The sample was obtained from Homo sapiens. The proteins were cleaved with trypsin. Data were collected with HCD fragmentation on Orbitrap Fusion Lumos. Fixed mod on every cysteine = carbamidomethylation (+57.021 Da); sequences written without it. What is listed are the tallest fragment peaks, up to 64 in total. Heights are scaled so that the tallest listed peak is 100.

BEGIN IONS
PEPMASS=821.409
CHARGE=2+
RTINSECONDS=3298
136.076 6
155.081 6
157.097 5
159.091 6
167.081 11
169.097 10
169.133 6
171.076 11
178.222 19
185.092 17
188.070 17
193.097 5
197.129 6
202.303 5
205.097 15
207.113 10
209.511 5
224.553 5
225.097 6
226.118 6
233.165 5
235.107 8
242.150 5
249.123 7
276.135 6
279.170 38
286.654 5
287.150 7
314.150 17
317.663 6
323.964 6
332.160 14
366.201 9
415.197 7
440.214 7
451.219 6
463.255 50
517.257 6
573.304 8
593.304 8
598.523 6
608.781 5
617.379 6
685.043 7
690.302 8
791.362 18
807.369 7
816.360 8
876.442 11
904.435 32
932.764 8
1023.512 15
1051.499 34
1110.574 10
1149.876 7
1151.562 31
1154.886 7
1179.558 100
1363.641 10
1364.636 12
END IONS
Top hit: FRCPETLFQPSFI (0.99)
PTMs: only the fixed ones
Chemical formula: C77H112N18O20S
Explained intensity: 62%
Bond coverage: 6 of 12
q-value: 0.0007
Precursor neutral mass: 1640.803 Da
Peptide ends: one end was not made by the enzyme
Order not shown by the fragments: F1-E5, T6-L7, F12-I13
Fragment annotation: int(PS-CO) (157.10); int(PS-H2O) (167.08); int(PS) (185.09); int(SF-CO) (207.11); int(QP) (226.12); int(SF) (235.11); int(FQ) (276.14); y(2) (279.17); b(2)-NH3 (287.15); int(PSF-H2O) (314.15); int(PSF) (332.16); y(3) (366.20); y(4) (463.26); y(5)-H2O (573.30); b(5) (690.30); a(7) (876.44); b(7) (904.44); a(8) (1023.51); b(8) (1051.50); a(9) (1151.56); b(9) (1179.56); b(11) (1363.64); b(11) isotope (1364.64)